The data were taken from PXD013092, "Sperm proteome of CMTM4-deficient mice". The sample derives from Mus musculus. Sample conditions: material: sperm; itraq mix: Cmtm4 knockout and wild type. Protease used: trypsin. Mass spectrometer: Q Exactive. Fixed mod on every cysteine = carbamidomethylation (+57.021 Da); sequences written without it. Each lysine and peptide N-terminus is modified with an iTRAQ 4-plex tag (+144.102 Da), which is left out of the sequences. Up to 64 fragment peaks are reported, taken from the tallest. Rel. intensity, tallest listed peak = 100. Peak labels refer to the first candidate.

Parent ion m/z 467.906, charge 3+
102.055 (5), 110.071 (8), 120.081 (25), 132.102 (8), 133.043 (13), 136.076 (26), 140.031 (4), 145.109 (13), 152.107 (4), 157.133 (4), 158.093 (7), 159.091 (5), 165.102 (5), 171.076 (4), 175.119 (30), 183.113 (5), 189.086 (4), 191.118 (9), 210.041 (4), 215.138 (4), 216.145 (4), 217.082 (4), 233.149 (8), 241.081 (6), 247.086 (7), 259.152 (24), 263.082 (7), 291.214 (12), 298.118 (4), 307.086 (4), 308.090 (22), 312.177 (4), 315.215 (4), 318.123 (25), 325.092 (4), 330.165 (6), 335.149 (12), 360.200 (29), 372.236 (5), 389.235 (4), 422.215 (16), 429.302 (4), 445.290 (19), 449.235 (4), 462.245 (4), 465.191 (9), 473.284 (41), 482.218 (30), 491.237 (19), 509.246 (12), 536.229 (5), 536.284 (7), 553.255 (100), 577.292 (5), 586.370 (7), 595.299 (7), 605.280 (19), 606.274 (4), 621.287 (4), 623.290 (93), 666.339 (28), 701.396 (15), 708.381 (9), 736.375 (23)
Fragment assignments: imm F at 120.081; imm C(cam) at 133.043; imm Y at 136.076; cleaved tag at 145.109; y1-NH3 at 158.093; y1 at 175.119; b1 at 259.152; y2-NH3 at 318.123; y2 at 335.149; b2 at 422.215; y3-NH3 at 465.191; y3 at 482.218; b3-H2O at 491.237; b3 at 509.246; y4-NH3 at 536.229; y4 at 553.255; a4 at 595.299; b4-H2O at 605.280; b4 at 623.290; y5 at 666.339; a5 at 708.381; b5 at 736.375
Best candidate: NYSNLLAFCR (99%)
Elemental formula: C59[13C]3H96N17[15N]O17S
Theoretical neutral mass: 1400.6993 Da
Matched intensity: 63%
Bonds covered: 9 of 9
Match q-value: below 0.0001
Source protein: Metaxin-2 (Mtx2, O88441)
Residues: 238-247
Precursor neutral mass: 1400.696 Da
Order not fixed by the main ion series: none